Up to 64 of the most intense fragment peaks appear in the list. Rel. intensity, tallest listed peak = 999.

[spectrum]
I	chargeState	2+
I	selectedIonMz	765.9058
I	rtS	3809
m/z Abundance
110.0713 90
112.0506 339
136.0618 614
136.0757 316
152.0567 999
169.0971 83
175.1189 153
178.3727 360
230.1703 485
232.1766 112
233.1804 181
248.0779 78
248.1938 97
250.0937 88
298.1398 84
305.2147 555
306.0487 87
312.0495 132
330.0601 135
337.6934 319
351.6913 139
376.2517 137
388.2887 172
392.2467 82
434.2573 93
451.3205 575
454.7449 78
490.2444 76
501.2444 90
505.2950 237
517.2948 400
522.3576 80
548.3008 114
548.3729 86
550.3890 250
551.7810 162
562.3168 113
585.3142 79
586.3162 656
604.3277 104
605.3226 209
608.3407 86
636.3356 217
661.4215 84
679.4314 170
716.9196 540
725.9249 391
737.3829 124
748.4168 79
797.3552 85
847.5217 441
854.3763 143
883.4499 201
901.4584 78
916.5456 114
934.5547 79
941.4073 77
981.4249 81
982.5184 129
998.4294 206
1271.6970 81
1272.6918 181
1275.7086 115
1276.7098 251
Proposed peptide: [TMTpro]-PDS[Phospho]PAEVK[TMTpro]
Estimated confidence: 99%
Mods: a TMTpro tag on the N-terminus, phosphorylation on S3 and a TMTpro tag on K8 | Formula: C52[13C]14H110N11[15N]4O23P | Theoretical neutral mass: 1529.7988 Da | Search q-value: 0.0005 | Organism: Mus musculus | Observed mass: 1529.797 Da | Residues the ladder does not order: P1-D2, P4-A5
Ions assigned:
m/z 451.3205: y(1)+ +K[TMTpro]
m/z 550.3890: y(2)+ +V
m/z 679.4314: y(3)+ +E
m/z 847.5217: y(5)+ +PA
m/z 517.2948: b(2)+ +[TMTpro]-PD
m/z 981.4249: b(6)+
m/z 661.4215: y(3)-H2O+
m/z 916.5456: y(6)-H3PO4+
m/z 586.3162: b(3)-H3PO4+
m/z 883.4499: b(6)-H3PO4+
m/z 982.5184: b(7)-H3PO4+
m/z 716.9196: p-H3PO4++
m/z 298.1398: internal-PAE
m/z 305.2147: whole tag

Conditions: Sample species: Mus musculus. Sample conditions: material: pancreas tissue; extract: phosphopeptide enrichment (Fe-NTA). The digestion used trypsin. Instrument: Orbitrap Fusion Lumos (fragmentation by HCD).